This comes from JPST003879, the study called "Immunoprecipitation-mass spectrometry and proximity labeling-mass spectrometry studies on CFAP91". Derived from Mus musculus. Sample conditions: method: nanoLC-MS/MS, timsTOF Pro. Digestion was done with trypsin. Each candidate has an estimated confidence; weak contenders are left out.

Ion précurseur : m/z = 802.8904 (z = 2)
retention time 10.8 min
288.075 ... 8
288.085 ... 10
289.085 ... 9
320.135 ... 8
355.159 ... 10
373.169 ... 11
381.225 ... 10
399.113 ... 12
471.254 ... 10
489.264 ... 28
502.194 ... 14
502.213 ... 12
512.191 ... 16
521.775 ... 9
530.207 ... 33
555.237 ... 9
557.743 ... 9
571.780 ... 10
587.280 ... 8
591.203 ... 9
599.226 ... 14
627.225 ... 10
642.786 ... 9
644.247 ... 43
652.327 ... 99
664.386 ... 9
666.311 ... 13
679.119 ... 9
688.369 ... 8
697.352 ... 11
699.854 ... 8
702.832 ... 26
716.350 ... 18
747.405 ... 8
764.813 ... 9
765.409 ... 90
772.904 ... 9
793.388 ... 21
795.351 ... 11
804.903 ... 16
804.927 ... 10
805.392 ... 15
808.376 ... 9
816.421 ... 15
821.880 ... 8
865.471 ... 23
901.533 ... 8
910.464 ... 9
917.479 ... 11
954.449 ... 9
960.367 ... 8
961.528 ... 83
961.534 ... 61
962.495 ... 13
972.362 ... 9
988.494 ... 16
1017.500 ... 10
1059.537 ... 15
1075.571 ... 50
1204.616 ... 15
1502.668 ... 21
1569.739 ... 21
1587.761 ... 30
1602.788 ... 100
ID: DGDLENPVLYN(+0.98)GAVK [fairly confident]
Molecular formula: C70H109N17O26 | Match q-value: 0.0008
Fragment assignments:
y5: 489.264
a5: 502.213
b5-H2O: 512.191
b5: 530.207
b6-NH3: 627.225
b6: 644.247
y6: 652.327
y7: 765.409
y9: 961.534
y10: 1075.571
y11: 1204.616